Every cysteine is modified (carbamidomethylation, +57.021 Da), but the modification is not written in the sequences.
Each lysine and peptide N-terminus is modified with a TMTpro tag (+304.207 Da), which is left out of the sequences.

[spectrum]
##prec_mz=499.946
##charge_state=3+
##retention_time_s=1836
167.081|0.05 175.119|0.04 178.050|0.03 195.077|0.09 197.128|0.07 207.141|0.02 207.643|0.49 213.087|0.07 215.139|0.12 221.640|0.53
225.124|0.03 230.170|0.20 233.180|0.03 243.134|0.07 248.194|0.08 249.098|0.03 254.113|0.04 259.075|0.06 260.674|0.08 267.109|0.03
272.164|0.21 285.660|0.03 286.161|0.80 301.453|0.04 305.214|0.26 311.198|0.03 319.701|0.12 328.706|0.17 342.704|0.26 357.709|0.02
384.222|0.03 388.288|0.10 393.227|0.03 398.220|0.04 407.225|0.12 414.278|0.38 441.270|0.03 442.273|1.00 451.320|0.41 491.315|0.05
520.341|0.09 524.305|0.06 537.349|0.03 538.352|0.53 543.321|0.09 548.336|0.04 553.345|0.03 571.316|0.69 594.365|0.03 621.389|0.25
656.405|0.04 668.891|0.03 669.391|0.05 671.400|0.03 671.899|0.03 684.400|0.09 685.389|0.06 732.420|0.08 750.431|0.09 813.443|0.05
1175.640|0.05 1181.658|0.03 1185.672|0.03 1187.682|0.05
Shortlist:
1. HELEM(+15.99)SK | near certain
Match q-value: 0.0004 | Observed mass: 1496.816 Da
Marked peaks:
b1	442.273
b2 2+	286.161
b2	571.316
b1 2+	221.640
y2	538.352
y1	451.320
a1	414.278
b3 2+	342.704
cleaved tag	305.214
y3-CH4SO	621.389
b4 2+	407.225
int. EL-CO	215.139
b3	684.400
y4-CH4SO	750.431
a2	543.321
y2-H2O	520.341
y2-H2O 2+	260.674
int. EL	243.134
y3	685.389
b4	813.443
a3	656.405
b4-H2O 2+	398.220
int. EL-H2O	225.124

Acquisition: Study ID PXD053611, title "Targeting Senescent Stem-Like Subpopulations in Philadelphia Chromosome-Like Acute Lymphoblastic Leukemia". In terms of species, the sample is from Mus musculus. The sample: run type: fraction series; material: leukemia cells from xenograft; health: CRLF2-rearranged Ph-like B-cell acute lymphoblastic leukemia; treatment: ruxolitinib in vivo; extract: TiO2 phosphopeptide enrichment; mixed channels: ruxolitinib 0, 3, 7, 28, 56 days in two xenograft models; fraction: 16. Proteins were proteolysed with trypsin. Spectra were acquired by HCD fragmentation; the instrument was Q Exactive HF.